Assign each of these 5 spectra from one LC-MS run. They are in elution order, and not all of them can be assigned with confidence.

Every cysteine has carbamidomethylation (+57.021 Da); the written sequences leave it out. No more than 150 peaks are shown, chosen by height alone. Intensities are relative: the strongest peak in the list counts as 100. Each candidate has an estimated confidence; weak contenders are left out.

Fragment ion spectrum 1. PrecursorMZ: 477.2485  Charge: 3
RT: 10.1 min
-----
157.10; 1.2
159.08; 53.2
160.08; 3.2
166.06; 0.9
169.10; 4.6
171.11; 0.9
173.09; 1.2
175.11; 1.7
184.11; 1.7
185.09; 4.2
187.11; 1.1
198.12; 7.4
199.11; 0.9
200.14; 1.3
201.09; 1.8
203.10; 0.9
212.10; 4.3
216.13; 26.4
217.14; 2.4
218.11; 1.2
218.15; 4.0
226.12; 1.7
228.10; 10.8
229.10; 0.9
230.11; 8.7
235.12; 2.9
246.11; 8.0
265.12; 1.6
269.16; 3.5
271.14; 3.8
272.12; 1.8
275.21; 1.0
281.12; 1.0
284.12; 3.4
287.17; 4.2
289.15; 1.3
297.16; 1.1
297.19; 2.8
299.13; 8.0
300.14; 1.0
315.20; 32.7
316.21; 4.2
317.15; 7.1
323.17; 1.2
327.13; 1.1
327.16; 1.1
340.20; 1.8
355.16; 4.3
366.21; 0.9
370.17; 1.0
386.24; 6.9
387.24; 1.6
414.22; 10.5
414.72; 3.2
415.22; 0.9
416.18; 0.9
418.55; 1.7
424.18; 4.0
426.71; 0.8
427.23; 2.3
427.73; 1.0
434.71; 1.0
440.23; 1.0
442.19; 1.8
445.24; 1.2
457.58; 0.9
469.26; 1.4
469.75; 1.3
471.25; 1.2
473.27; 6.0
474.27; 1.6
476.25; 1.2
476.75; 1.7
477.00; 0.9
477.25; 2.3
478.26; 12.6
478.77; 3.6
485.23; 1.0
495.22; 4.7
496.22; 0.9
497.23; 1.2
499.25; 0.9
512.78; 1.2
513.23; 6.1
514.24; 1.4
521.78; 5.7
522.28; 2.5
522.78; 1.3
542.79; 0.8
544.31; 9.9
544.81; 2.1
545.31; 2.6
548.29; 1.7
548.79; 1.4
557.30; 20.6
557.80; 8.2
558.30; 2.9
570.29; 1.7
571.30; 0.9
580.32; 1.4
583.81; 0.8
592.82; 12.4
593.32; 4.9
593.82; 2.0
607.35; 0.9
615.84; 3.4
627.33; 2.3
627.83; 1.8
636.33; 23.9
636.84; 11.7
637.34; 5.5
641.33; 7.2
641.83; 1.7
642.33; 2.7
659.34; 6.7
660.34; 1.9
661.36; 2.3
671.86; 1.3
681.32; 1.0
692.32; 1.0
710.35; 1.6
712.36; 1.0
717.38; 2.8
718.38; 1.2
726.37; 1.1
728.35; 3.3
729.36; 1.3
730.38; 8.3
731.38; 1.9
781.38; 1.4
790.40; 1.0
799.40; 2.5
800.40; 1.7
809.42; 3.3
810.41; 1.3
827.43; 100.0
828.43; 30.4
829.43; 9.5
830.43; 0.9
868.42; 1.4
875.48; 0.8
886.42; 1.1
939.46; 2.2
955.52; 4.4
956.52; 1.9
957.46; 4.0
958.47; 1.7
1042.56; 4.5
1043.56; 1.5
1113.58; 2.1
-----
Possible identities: no peptide assigned

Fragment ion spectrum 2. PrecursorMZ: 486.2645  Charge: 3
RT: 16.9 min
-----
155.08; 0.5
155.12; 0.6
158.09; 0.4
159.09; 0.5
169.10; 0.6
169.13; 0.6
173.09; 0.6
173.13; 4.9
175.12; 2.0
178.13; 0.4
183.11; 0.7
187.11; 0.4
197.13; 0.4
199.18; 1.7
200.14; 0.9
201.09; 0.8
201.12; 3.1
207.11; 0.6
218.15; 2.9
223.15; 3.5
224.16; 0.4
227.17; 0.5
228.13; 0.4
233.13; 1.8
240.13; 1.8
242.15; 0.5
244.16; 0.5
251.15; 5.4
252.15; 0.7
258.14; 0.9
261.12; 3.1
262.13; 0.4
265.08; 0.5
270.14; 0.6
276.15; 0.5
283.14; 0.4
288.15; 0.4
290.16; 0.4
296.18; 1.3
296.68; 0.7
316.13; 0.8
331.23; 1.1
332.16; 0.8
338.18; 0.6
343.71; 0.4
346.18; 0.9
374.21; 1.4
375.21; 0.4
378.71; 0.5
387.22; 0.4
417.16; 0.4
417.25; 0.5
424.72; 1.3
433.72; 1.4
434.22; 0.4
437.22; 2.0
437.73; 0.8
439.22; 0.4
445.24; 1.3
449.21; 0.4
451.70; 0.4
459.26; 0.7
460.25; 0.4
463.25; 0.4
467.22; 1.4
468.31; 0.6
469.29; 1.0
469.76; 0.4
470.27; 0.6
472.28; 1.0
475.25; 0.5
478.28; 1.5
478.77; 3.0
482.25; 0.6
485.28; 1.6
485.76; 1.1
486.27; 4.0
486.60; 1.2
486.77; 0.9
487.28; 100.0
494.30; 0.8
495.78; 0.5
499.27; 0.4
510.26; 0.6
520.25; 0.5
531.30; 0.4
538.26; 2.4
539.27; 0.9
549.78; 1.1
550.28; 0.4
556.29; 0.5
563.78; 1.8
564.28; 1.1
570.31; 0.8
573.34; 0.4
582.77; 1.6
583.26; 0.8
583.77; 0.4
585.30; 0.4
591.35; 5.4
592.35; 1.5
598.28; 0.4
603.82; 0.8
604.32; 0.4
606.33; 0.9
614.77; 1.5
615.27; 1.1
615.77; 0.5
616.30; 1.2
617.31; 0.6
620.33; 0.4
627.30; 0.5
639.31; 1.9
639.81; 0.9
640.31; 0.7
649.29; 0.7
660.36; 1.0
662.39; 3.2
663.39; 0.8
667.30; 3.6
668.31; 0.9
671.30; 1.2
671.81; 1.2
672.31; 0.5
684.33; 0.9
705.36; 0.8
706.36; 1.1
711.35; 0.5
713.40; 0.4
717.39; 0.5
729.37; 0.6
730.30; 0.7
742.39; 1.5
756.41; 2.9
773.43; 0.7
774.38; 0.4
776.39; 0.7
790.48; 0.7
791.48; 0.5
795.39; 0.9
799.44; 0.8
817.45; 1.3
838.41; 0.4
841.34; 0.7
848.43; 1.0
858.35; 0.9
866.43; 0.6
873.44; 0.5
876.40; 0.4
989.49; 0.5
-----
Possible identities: no confident match

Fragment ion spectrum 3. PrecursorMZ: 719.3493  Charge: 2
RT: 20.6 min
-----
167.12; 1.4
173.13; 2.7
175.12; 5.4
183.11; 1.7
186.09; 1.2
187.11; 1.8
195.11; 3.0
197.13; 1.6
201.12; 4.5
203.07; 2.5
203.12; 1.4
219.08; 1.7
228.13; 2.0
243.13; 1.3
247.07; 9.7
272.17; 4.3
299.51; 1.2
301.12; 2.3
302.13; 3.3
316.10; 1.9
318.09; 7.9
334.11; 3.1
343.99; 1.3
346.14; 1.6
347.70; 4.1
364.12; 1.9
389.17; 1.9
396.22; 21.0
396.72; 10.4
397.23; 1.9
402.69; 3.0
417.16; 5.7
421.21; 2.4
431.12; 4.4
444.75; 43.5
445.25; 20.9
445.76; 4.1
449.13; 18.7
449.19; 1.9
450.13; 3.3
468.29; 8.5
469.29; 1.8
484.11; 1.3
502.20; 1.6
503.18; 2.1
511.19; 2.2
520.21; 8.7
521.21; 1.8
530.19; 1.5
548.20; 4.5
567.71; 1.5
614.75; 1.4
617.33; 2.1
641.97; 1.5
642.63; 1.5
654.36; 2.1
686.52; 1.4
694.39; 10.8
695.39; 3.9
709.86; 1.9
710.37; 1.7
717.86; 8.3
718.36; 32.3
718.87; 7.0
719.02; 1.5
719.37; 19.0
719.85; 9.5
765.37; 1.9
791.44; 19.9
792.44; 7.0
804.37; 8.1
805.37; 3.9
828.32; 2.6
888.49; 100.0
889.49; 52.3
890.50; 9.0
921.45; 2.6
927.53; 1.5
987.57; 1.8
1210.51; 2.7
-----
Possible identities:
1. MDSDVPPPEPVPR via the M+2 peak	99%
Explained peaks: int(PP-CO) = 167.12, y1+ = 175.12, int(PP) = 195.11, int(VP) = 197.13, int(DS) = 203.07, a2+ = 219.08, b2+ = 247.07, y2+ = 272.17, int(SDV) = 302.13, b3-H2O+ = 316.10, int(DSD) = 318.09, b3+ = 334.11, y6++ = 347.70, y7++ = 396.22, y7++ M+1 = 396.72, y7++ M+2 = 397.23, int(DSDV) = 417.16, int(PPPE) = 421.21, b4-H2O+ = 431.12, y8++ = 444.75, y8++ M+1 = 445.25, y8++ M+2 = 445.76, b4+ = 449.13, b4+ M+1 = 450.13, y4+ = 468.29, y4+ M+1 = 469.29, a5+ = 520.21, a5+ M+1 = 521.21, b5-H2O+ = 530.19, b5+ = 548.20, int(PPPEPV) = 617.33, y6+ = 694.39, y6+ M+1 = 695.39, y7+ = 791.44, y7+ M+1 = 792.44, y8+ = 888.49, y8+ M+1 = 889.49, y8+ M+2 = 890.50, y9+ = 987.57

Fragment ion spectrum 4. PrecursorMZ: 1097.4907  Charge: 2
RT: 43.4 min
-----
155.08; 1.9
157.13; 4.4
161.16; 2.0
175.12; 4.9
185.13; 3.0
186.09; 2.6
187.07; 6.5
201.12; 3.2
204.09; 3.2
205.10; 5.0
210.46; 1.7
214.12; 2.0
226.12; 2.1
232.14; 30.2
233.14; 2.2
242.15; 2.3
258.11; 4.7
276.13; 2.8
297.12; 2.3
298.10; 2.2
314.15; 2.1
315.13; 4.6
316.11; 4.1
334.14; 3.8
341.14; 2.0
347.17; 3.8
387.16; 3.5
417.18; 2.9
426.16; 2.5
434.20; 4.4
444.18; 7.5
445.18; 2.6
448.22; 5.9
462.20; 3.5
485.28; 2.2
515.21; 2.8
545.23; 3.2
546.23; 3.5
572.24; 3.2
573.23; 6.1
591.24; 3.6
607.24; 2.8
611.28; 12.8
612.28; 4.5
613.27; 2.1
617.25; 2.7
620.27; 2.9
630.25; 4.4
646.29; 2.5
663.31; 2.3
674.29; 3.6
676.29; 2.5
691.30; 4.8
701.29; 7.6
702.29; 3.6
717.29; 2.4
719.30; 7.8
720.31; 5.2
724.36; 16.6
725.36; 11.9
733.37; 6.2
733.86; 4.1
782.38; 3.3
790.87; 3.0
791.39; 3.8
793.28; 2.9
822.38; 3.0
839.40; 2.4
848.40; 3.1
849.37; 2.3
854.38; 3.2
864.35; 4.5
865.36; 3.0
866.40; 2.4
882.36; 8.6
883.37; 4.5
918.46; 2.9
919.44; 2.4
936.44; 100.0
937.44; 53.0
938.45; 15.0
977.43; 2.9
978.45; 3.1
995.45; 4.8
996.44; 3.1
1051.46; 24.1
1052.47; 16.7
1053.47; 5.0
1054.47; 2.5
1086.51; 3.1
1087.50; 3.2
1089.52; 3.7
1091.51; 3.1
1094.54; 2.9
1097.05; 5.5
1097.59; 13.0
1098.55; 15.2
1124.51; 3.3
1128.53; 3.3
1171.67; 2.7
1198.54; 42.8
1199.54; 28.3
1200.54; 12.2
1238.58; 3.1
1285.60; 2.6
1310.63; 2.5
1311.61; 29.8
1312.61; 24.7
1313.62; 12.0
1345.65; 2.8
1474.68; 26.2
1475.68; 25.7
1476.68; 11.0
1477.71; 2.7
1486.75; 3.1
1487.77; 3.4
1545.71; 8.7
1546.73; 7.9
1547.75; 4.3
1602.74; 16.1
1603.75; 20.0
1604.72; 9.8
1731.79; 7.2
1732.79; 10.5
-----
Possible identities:
1. FGAGEEGAYLFDPDIYTDGR via the M+1 peak	99%
Explained peaks: y1+ = 175.12, int(GAG) = 186.09, int(GE) = 187.07, b2+ = 205.10, y2+ = 232.14, y2+ M+1 = 233.14, int(AGE) = 258.11, b3+ = 276.13, int(GEE-H2O) = 298.10, int(GAGE) = 315.13, int(GEE) = 316.11, y3+ = 347.17, a5+ = 434.20, b5-H2O+ = 444.18, b5-H2O+ M+1 = 445.18, y4+ = 448.22, b5+ = 462.20, b6-H2O+ = 573.23, b6+ = 591.24, y5+ = 611.28, y5+ M+1 = 612.28, b7-H2O+ = 630.25, a8+ = 691.30, b8-H2O+ = 701.29, b8-H2O+ M+1 = 702.29, b8+ = 719.30, b8+ M+1 = 720.31, y6+ = 724.36, y6+ M+1 = 725.36, y7+ = 839.40, b9-H2O+ = 864.35, b9-H2O+ M+1 = 865.36, y15++ = 866.40, b9+ = 882.36, b9+ M+1 = 883.37, y8+ = 936.44, y8+ M+1 = 937.44, y8+ M+2 = 938.45, b10-H2O+ = 977.43, b10-H2O+ M+1 = 978.45, b10+ = 995.45, y9+ = 1051.46, y9+ M+1 = 1052.47, y9+ M+2 = 1053.47, y9+ M+3 = 1054.47, b11-H2O+ = 1124.51, y10+ = 1198.54, y10+ M+1 = 1199.54, y10+ M+2 = 1200.54, y11+ = 1311.61, y11+ M+1 = 1312.61, y11+ M+2 = 1313.62, y12+ = 1474.68, y12+ M+1 = 1475.68, y12+ M+2 = 1476.68, y13+ = 1545.71, y14+ = 1602.74, y14+ M+1 = 1603.75, y15+ = 1731.79, y15+ M+1 = 1732.79

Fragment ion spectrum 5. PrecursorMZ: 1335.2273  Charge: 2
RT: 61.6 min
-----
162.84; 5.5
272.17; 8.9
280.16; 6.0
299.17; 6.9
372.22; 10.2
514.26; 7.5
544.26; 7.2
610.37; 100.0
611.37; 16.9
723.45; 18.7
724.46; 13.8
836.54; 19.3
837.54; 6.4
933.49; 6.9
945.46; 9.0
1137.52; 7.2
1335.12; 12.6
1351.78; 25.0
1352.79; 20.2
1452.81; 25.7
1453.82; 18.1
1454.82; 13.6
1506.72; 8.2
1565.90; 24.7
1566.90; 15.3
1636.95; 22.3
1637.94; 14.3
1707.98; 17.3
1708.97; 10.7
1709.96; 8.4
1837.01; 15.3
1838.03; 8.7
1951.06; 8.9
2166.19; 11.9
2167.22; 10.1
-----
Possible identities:
1. GFLGQSELEAALTGMDLVIIPAGIPR via the M+1 peak	90%
Explained peaks: y2+ = 272.17, int(LGQ) = 299.17, y6+ = 610.37, y6+ M+1 = 611.37, y7+ = 723.45, y8+ = 836.54, y8+ M+1 = 837.54, y13+ = 1351.78, y13+ M+1 = 1352.79, y14+ = 1452.81, y14+ M+1 = 1453.82, y14+ M+2 = 1454.82, y15+ = 1565.90, y15+ M+1 = 1566.90, y16+ = 1636.95, y16+ M+1 = 1637.94, y17+ = 1707.98, y17+ M+1 = 1708.97, y18+ = 1837.01, y18+ M+1 = 1838.03, y21+ = 2166.19

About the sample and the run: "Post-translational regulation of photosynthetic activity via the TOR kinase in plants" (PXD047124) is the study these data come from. The material is from Nicotiana benthamiana. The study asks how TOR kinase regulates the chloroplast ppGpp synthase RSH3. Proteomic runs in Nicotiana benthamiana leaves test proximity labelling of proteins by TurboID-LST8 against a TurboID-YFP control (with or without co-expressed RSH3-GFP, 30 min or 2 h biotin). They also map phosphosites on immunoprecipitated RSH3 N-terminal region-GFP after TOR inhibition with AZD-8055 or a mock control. Agroinfiltrated leaves; biotin-labelled proteins enriched on streptavidin beads, or GFP-fusions immunoprecipitated with anti-GFP nanobody beads; on-bead or S-trap trypsin digestion; C18 nanoLC, Q Exactive Plus positive mode, top-10 DDA. Sample conditions: material: leaf. The proteins underwent trypsin digestion. Peptides were fragmented with HCD.